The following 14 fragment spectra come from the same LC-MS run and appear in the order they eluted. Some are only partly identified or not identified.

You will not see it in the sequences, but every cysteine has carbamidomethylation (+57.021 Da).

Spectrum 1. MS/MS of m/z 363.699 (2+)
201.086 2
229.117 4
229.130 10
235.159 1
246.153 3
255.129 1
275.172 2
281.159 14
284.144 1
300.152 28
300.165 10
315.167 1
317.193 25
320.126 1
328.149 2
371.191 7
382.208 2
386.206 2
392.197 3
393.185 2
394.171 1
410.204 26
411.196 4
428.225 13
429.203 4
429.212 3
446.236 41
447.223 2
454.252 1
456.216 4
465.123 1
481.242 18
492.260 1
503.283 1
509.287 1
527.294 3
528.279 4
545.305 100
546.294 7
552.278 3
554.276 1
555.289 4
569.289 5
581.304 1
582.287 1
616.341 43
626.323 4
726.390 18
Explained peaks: none
Best candidate: unassigned
Measured neutral mass: 725.383 Da

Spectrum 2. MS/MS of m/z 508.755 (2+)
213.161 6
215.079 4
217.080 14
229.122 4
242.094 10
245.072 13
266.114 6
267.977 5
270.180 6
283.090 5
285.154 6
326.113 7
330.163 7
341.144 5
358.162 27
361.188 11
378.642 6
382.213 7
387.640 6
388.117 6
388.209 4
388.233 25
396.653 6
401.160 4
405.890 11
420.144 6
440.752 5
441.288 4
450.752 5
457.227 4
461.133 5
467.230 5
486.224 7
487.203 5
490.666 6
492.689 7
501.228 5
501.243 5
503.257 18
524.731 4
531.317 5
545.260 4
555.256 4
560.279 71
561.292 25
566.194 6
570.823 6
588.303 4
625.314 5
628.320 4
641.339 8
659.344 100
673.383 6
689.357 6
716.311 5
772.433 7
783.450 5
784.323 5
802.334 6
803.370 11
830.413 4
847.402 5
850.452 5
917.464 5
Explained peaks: y6 (659.344), y5 (560.279), b3 (358.162), y3 (388.233), y4 (503.257), a2 (217.080), b2 (245.072), y7 (772.433), a3 (330.163), y4-NH3 (486.224), int IVG (270.180), int IV (213.161), b4 (457.227)
Best candidate: DEIVGN[Deamidated]NVR [95%]
Mods: deamidation on N6 | Theoretical neutral mass: 1015.4934 Da | Intensity explained: 49% | Bond coverage: 5 of 8 | Measured neutral mass: 1015.495 Da

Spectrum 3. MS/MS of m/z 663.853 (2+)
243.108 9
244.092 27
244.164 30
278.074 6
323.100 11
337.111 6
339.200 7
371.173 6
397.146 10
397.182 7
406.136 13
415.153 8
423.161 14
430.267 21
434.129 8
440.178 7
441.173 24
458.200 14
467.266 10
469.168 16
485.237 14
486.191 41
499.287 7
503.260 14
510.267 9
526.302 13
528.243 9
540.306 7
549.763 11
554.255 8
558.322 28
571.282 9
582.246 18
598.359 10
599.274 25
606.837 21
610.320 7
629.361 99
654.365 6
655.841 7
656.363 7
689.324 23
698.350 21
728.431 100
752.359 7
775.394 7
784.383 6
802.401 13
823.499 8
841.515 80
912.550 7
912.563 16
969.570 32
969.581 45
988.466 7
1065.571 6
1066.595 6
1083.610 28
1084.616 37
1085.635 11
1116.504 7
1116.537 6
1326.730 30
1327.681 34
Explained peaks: y7 (728.431), y6 (629.361), y8 (841.515), b5 (486.191), y11 isotope (1084.616), y10 (969.570), y2 (244.164), y11 (1083.610), y5 (558.322), b2 (244.092), b6 (599.274), y4 (430.267), y12++ (606.837), b7 (698.350), b6-NH3 (582.246), b5-NH3 (469.168), a5 (458.200), b4-H2O (397.146), int NGA (243.108), a6 (571.282), b4 (415.153), y8-H2O (823.499), y9 (912.550), y5-H2O (540.306), b8-NH3 (752.359), y11-NH3 (1066.595)
Best candidate: NQ[Deamidated]NGAIVAQSVPK [55%] / N[Deamidated]QNGAIVAQSVPK [40%]
These differ only in where the modification sits.
Measured neutral mass: 1325.691 Da

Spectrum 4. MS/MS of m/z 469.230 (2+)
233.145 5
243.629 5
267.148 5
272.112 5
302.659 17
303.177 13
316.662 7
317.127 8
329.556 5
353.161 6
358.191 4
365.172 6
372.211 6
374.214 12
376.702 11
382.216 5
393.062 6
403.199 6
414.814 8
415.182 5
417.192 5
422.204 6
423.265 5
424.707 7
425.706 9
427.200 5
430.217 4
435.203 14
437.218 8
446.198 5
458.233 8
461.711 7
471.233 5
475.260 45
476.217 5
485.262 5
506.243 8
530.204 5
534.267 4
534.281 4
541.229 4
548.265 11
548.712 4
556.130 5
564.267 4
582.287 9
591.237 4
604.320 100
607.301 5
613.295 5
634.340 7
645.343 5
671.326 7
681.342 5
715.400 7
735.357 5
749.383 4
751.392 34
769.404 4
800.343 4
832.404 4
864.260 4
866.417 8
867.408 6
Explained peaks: y6 (604.320), y7 (751.392), y6++ (302.659), y3 (303.177), y4 (374.214), y8 (866.417), y8-H2O++ (424.707)
Best candidate: ADFFT[Dehydrated]AGAR [40%] / other [60%]
Measured neutral mass: 936.445 Da

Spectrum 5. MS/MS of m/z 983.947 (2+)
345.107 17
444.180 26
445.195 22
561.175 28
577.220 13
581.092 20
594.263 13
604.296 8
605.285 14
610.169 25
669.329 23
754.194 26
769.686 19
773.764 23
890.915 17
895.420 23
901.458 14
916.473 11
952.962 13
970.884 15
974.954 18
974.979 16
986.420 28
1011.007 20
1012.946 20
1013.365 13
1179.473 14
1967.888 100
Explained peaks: b5-H2O (444.180), parent-H2O++ (974.954), y18++ (890.915), b12 (1179.473), b6 (577.220), y9 (916.473), y6 (604.296)
Best candidate: DAGFAN[Deamidated]GQAAM[Oxidation]QAIGEGDVK [80%] / other [20%]
Measured neutral mass: 1965.879 Da

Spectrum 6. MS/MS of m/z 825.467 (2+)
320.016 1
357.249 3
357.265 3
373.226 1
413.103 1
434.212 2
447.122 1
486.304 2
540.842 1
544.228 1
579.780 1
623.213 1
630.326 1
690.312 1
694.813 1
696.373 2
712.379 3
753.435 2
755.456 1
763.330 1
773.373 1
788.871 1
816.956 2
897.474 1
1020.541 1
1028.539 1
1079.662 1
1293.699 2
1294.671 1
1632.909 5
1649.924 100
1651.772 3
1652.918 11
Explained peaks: parent (1649.924), y13++ (712.379), y3 (357.249), b12 (1293.699), parent-NH3++ (816.956), b8 (897.474), y10 (1079.662)
Best candidate: LLNDN[Deamidated]GLRPAVEPLK [30%] / LLN[Deamidated]DNGLRPAVEPLK [10%] / other [60%]
These differ only in where the modification sits.
Measured neutral mass: 1648.919 Da

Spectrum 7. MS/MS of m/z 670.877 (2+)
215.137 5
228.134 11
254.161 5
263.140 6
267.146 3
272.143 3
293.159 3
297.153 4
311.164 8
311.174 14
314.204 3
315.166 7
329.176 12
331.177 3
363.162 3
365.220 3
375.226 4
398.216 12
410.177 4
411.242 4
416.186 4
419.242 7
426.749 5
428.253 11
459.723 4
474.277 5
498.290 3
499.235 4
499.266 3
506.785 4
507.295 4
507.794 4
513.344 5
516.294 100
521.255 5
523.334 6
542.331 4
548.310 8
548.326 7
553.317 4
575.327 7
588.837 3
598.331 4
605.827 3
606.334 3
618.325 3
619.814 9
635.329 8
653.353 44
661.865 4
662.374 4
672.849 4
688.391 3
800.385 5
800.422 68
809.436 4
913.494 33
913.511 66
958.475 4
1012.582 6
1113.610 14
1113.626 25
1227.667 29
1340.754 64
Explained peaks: y4 (516.294), y6 (800.422), y7 (913.511), parent (1340.754), y5 (653.353), y10 (1227.667), y9 (1113.626), b3-H2O (311.174), int IFH (398.216), b4 (428.253), b2 (228.134), y9-H2O++ (548.310), y3 (419.242), int NTV (315.166), y8 (1012.582), y2 (263.140), int PR (254.161), parent-NH3++ (662.374), parent-H2O++ (661.865), y8++ (506.785), y10-NH3++ isotope (606.334), y4-NH3 (499.266), y10-NH3++ (605.827)
Best candidate: INTVIFHPRPF [99%]
Mods: none | Theoretical neutral mass: 1339.7401 Da | Intensity explained: 69% | Bond coverage: 9 of 10 | Measured neutral mass: 1339.739 Da

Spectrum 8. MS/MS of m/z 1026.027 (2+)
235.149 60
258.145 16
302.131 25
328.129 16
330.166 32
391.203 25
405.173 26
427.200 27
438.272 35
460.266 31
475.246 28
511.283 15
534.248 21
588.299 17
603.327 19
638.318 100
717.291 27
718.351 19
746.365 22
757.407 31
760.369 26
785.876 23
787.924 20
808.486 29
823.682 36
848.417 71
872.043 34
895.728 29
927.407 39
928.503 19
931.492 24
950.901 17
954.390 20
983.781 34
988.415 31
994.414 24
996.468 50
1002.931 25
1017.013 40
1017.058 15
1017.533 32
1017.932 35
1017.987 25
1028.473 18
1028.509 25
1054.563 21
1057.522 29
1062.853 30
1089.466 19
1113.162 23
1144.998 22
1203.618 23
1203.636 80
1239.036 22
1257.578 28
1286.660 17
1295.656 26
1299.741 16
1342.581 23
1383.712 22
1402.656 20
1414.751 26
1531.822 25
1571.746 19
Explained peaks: none
Best candidate: no reliable match
Measured neutral mass: 2050.039 Da

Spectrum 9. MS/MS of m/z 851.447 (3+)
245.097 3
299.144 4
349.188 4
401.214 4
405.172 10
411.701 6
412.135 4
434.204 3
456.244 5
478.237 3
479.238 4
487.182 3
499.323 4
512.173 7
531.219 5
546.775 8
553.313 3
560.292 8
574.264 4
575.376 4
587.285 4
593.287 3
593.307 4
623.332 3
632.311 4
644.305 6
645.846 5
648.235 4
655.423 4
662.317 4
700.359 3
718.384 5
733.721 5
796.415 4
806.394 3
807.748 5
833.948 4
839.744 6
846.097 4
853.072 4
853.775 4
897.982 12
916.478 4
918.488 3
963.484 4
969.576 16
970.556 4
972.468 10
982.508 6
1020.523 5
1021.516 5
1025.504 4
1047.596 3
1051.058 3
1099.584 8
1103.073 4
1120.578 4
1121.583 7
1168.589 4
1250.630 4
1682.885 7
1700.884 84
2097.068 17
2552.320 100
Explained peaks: y20 (2097.068), b11++ (560.292), b10 (1020.523), b4 (456.244), b5 (593.307), b9 (963.484), y3 (349.188), y11++ (632.311), y4 (478.237)
Best candidate: N[Deamidated]QIVHEGAIGVLGATDEQKLEMAK [35%] / NQ[Deamidated]IVHEGAIGVLGATDEQKLEMAK [30%] / other [35%]
These differ only in where the modification sits.
Measured neutral mass: 2551.319 Da

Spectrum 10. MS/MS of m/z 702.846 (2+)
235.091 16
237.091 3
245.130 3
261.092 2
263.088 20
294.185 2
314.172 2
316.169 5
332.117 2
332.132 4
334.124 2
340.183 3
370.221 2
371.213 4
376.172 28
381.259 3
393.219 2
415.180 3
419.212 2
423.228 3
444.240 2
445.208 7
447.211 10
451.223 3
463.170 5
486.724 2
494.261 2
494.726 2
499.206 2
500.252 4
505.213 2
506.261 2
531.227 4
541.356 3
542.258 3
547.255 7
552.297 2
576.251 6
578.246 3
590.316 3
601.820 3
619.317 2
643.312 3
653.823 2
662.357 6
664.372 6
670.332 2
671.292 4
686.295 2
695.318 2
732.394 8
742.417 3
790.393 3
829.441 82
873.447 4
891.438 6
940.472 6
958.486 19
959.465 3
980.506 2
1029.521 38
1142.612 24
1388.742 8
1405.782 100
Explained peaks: y7 (829.441), y9 (1029.521), b3 (376.172), y10 (1142.612), b2 (263.088), y8 (958.486), a2 (235.091), b4 (447.211), y6 (732.394), int MIAQ[Deamidated] (445.208), y8-H2O (940.472), b5 (576.251), int MIA (316.169), int MI (245.130), a4 (419.212), int IAQ[Deamidated] (314.172), y9-H2O++ (506.261)
Best candidate: MMIAQ[Deamidated]PLEVTDR [90%]
Mods: deamidation on Q5 | Theoretical neutral mass: 1403.6789 Da | Intensity explained: 54% | Bond coverage: 5 of 11 | Measured neutral mass: 1403.677 Da

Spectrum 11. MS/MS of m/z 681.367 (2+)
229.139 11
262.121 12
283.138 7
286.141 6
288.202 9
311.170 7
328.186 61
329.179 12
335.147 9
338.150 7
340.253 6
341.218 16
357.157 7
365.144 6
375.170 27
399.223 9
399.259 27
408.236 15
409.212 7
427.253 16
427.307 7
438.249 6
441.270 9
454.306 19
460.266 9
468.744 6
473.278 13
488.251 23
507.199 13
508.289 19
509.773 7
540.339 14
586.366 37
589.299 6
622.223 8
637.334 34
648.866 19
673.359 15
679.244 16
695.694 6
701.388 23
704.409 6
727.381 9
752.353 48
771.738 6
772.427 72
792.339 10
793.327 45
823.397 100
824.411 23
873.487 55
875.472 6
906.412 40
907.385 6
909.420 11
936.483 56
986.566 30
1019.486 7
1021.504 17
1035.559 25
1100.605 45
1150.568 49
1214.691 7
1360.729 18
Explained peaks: y7 (772.427), y8 (873.487), y10 (1100.605), y5 (586.366), y9 (986.566), b3 (375.170), y6 (701.388), b4 (488.251), parent-CH4SO++ (648.866), parent (1360.729), int LNL (341.218), y4 (473.278), int NLT (329.179), b3-CH4SO (311.170), b3-H2O (357.157), b5 (589.299)
Best candidate: M[Oxidation]LNLTADILQGR selected as M+1 [99%]
Mods: oxidation on M1 | Theoretical neutral mass: 1359.7180 Da | Intensity explained: 32% | Bond coverage: 7 of 11 | Measured neutral mass: 1360.719 Da (M+1 peak)

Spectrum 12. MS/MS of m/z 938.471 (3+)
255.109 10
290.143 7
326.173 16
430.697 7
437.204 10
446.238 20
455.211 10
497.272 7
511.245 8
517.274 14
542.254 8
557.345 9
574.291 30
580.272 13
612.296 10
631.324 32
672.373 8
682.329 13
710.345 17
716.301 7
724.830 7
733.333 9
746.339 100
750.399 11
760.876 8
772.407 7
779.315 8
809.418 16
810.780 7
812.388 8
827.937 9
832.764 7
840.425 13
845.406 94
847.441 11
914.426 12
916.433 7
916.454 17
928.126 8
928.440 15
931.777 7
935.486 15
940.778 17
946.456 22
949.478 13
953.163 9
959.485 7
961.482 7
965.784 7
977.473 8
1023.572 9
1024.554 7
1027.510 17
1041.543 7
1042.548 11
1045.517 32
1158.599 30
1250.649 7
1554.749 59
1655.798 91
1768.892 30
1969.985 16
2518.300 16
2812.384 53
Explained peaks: y8 (746.339), b7 (845.406), y17 (1655.798), y16 (1554.749), b9 (1045.517), y7 (631.324), y18 (1768.892), y6 (574.291), b10 (1158.599), b8 (946.456), y4 (446.238), y10 (916.454), b9-H2O (1027.510), int PDI (326.173), y25-H2O (2518.300), b8-H2O (928.440), y5 (517.274), y12++ (580.272), int PDIE (455.211), y2 (290.143), y21++ (1041.543)
Best candidate: YNPDIEITVITPAQVDQAVN[Deamidated]GGAGVDR [99%]
Mods: deamidation on N20 | Theoretical neutral mass: 2812.3879 Da | Intensity explained: 60% | Bond coverage: 14 of 26 | Measured neutral mass: 2812.391 Da

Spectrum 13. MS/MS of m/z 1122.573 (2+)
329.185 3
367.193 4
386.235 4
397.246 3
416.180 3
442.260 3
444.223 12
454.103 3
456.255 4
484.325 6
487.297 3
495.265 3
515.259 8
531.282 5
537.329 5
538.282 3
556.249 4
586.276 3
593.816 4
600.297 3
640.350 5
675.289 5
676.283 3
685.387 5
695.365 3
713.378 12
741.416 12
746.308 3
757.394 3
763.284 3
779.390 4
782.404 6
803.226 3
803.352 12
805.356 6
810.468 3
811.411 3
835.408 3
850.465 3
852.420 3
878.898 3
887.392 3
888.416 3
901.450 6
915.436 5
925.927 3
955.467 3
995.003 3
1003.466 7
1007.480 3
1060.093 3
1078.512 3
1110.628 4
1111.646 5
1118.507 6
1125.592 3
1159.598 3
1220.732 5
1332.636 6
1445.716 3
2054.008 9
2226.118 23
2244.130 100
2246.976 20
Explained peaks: parent (2244.130), y4 (444.223), y8 (803.352), y5 (515.259), y10 (1003.466), y13 (1332.636), y11 (1118.507), b9-NH3 (782.404), y6 (675.289), b8-NH3 (695.365), y14 (1445.716), b5 (442.260), b4 (329.185)
Best candidate: GSIALNGVSLTLN[Deamidated]TVGACAPDGR [90%]
Mods: deamidation on N13 | Theoretical neutral mass: 2243.1216 Da | Intensity explained: 42% | Bond coverage: 10 of 22 | Measured neutral mass: 2243.131 Da

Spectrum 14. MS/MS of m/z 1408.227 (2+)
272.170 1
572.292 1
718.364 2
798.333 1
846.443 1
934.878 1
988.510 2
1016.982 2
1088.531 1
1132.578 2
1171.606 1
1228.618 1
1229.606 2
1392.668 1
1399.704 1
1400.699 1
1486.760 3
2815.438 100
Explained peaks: parent (2815.438), y14 (1486.760), y6 (718.364), y10 (1132.578), y22++ (1171.606), y23++ (1228.618), parent-NH3++ (1399.704), y2 (272.170)
Best candidate: FIVNGSNINQEIPGSLTLAQ[Deamidated]FNANPR [30%] / FIVN[Deamidated]GSNINQEIPGSLTLAQFNANPR [15%] / FIVNGSN[Deamidated]INQEIPGSLTLAQFNANPR [5%] / other [50%]
These differ only in where the modification sits.
Measured neutral mass: 2814.439 Da

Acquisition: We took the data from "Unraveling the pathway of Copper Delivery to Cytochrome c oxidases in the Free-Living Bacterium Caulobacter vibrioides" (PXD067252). This sample is of Caulobacter vibrioides NA1000 origin. Experimental condition: strain: NA1000; material: whole cells. Cleaved with trypsin. MS/MS acquired on timsTOF Pro.